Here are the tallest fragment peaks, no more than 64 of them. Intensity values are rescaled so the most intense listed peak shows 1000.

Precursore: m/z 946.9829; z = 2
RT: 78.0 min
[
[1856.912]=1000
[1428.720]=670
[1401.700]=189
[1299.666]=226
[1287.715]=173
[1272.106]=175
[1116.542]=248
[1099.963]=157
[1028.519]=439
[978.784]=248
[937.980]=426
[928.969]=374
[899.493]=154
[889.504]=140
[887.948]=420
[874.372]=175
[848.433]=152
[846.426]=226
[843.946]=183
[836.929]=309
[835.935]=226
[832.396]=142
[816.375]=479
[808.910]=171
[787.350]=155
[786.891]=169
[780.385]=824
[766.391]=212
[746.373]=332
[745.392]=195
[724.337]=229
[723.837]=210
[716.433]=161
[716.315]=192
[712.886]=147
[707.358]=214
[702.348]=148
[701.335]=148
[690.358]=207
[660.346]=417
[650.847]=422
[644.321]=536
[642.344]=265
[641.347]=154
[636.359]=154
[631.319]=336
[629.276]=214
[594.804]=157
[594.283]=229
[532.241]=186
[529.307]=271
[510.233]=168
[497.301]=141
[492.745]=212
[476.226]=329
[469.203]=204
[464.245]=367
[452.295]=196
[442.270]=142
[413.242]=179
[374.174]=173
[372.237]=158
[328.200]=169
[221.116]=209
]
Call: ALKESN[Deamidated]GDIVSAIMELTT, 98%
PTMs: deamidation on N6; Molecular formula: C80H137N19O31S; Calculated monoisotopic mass: 1891.9449 Da; Error: +3.4 ppm; Matched intensity: 29%; Cleavages seen: 10 of 17; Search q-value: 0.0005
Annotation: b15++ (780.385), b6 (644.321), b8 (816.375), b10 (1028.519), precursor-H2O++ (937.980), b16++ (836.929), b5 (529.307), y5 (594.283), b13 (1299.666), y6 (707.358), y2 (221.116), int IME (374.174), b13-H2O++ (641.347), b7 (701.335), b4 (442.270)

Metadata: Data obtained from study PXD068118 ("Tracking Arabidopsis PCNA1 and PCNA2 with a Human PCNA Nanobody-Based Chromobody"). Origin (species): Arabidopsis thaliana. Experimental condition: material: flower buds; genotype: pPCNA1-PCNA1-TagRFP expressing; treatment: pull-down with RFP-Trap; extract: formaldehyde cross-linked RFP-Trap immunoprecipitate. Enzyme used for proteolysis: trypsin. Source instrument: timsTOF Pro 2.